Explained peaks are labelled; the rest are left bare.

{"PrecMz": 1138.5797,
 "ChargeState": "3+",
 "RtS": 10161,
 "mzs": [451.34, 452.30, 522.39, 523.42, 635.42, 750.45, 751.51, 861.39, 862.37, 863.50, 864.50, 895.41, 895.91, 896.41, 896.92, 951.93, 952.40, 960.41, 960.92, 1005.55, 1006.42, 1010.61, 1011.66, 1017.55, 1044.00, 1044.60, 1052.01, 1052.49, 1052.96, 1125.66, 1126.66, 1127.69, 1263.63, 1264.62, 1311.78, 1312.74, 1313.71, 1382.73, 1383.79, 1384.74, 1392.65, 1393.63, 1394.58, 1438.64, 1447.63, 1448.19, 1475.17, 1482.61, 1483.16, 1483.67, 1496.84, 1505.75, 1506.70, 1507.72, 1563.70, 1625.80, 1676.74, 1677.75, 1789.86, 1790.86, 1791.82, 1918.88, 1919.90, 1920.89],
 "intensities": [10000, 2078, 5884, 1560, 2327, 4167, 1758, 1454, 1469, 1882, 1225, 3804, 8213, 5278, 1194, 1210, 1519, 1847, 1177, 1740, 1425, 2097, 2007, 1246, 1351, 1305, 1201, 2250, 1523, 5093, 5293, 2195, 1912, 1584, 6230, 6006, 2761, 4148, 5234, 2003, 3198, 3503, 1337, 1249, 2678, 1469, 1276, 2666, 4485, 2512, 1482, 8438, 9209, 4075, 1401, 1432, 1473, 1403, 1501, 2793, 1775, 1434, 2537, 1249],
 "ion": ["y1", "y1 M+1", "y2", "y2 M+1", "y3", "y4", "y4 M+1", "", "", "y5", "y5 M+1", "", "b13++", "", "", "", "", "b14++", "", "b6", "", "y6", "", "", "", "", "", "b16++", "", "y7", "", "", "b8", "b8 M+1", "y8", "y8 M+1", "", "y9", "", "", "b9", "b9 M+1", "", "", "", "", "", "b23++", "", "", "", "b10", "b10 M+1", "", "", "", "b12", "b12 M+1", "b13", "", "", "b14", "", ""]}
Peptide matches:
- (tmtpro)-SLQENEEEEIGNLELAWDM(ox)LDLAK(tmtpro) | 99%
Chemical formula: C136[13C]14H239N31[15N]4O52S | Calculated monoisotopic mass: 3412.7205 Da | Precursor mass error: -0.9 ppm | Bonds covered: 16 of 23 | From protein: Nuclear autoantigenic sperm protein (NASP, P49321) | Residues: 503-526 | Protein's organism: Homo sapiens | Measured neutral mass: 3412.717 Da | Order taken from the database: S1-E6, G11-N12

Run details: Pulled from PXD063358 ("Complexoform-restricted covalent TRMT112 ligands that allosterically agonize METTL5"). The sample derives from Homo sapiens. Ramos cells treated with competitors (50 µM, 3 h) then alkyne probes (10 µM, 1 h); lysate click-conjugated to biotin-azide, streptavidin-enriched, on-bead trypsin digest, TMT labelled, fractionated; C18 nanoLC, Orbitrap MS3-based TMT quantification. Experimental condition: strain: Ramos; material: cells; extract: streptavidin enrichment of probe-labelled proteins (protein-directed ABPP); method: TMT multiplex, MS3, Orbitrap; multiplexed conditions: DMSO or competitors FWG-1A, FWG-1B, FWG-2A, FWG-2B (50 µM, 3 h) followed by alkyne probes FWG-3A, FWG-3B, FWG-4A, FWG-4B (10 µM, 1 h); fraction: 06. The peptides come from proteins digested with trypsin. Which fragmentation method? CID. Expect fragment mass errors of up to 0.5 m/z.